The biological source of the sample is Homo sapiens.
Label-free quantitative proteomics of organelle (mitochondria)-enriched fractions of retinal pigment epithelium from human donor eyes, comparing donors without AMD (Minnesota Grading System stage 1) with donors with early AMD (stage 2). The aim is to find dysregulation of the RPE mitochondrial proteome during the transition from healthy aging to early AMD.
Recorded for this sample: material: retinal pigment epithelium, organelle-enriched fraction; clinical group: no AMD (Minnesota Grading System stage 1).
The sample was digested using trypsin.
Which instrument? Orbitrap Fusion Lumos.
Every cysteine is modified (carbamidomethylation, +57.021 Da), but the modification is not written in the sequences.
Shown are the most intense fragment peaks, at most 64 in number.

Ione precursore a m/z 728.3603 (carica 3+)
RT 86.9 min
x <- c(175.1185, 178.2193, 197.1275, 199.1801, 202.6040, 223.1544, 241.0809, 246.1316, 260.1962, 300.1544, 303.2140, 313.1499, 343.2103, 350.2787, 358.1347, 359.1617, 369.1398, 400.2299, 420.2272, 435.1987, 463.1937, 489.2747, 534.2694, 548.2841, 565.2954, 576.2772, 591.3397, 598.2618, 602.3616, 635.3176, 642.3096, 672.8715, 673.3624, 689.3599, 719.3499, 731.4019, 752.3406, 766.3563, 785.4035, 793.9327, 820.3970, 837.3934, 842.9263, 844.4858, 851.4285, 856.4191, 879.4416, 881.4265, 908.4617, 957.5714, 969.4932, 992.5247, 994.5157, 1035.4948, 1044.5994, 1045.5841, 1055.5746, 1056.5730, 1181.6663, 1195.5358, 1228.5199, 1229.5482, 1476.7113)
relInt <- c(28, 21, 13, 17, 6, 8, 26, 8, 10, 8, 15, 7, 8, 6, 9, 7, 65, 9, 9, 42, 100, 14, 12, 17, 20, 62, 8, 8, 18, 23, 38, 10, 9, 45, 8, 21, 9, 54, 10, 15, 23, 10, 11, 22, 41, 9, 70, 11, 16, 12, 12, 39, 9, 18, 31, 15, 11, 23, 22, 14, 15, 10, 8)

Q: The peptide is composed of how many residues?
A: Peptide length = 18 residues.

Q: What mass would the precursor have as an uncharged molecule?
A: The calculation (m/z − 1.00728) × 3 returns 2182.059 Da.

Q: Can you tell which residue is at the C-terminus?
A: R, arginine.

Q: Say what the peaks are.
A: 175.1185 -> y1+ +R, 303.2140 -> y2+ +K, 489.2747 -> y4+ +GE, 602.3616 -> y5+ +L, 731.4019 -> y6+ +E, 844.4858 -> y7+ +L, 957.5714 -> y8+ +L, 1044.5994 -> y9+ +S, 1181.6663 -> y10+ +H, 591.3397 -> y10++, 672.8715 -> y11++ +Y, 851.4285 -> y14++ +DNQ, 241.0809 -> b2+ +[Gln->pyro-Glu]-QE, 369.1398 -> b3+ +Q, 785.4035 -> y13-NH3++, 842.9263 -> y14-NH3++, 300.1544 -> internal ELG, 358.1347 -> internal DNQ

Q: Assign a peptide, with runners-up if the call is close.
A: [Gln->pyro-Glu]-QEQIDNQYHSLLELGEKR, probability 99%

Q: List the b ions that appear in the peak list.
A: b2 and b3.

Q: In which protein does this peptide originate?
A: Isoform 3 of Spectrin alpha chain, non-erythrocytic 1 (SPTAN1, Q13813-3), residues 1046 to 1063.

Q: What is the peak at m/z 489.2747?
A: The peak at m/z 489.2747 is assigned to y4+, which represents the last 4 residues (GEKR), charge 1+.